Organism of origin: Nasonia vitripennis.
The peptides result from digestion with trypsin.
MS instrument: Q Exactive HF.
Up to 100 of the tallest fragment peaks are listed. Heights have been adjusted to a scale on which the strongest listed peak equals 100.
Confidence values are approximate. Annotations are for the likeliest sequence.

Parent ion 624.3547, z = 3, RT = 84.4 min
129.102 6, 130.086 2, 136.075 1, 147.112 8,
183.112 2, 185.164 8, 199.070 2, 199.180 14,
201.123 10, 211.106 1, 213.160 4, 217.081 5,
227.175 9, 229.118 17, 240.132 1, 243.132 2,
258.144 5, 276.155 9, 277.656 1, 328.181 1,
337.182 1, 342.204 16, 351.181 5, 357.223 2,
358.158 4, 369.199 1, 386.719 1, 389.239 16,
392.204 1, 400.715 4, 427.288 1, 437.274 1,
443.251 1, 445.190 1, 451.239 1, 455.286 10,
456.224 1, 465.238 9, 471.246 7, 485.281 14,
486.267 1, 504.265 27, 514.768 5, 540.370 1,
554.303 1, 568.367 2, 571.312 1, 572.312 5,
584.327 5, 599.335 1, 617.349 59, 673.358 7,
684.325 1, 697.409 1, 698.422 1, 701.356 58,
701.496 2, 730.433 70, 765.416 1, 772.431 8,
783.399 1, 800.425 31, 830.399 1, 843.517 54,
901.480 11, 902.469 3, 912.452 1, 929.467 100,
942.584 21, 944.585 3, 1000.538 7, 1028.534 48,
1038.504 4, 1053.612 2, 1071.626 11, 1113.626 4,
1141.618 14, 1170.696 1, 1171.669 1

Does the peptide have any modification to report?
The answer is no.

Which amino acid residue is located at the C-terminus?
Lysine [K].

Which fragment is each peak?
* 929.467 = b8
* 730.433 = y6
* 617.349 = y5
* 701.356 = b6
* 843.517 = y7
* 1028.534 = b9
* 800.425 = b7
* 504.265 = y4
* 942.584 = y8
* 229.118 = internal-EV
* 389.239 = y3
* 199.180 = internal-LI-CO
* 1141.618 = b10
* 485.281 = b4
* 1071.626 = y9
* 455.286 = internal-EVLI
* 201.123 = internal-EV-CO
* 465.238 = b8++
* 276.155 = y2
* 227.175 = internal-LI
* 185.164 = internal-VL-CO
* 147.112 = y1
* 772.431 = a7
* 1000.538 = a9
* 471.246 = internal-IDLE
* 673.358 = a6
* 129.102 = y1-H2O
* 514.768 = b9++
* 258.144 = y2-H2O
* 351.181 = b6++
* 572.312 = b5
* 217.081 = internal-SE
* 213.160 = internal-VL
* 400.715 = b7++
* 358.158 = internal-EVE
* 1113.626 = a10
* 199.070 = internal-SE-H2O
* 130.086 = y1-NH3
* 243.132 = internal-LE
* 1053.612 = y9-H2O
* 357.223 = b3
* 783.399 = b7-NH3
* 445.190 = internal-SEVE
* 392.204 = b7-NH3++
* 1170.696 = y10
* 599.335 = y5-H2O
* 684.325 = b6-NH3
* 571.312 = b10++
* 277.656 = b5-H2O++
* 554.303 = b5-H2O
* 211.106 = internal-EV-H2O

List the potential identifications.
SRLQSEVEVLIIDLEK
Est. probability: 0.99
Alternatives: none

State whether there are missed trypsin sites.
The peptide has 1, after R2.

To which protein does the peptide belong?
Paramyosin (100114679, A0A7M7H8N9), residues 347 to 362.

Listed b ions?
b3, b4, b5, b6, b7, b8, b9 and b10.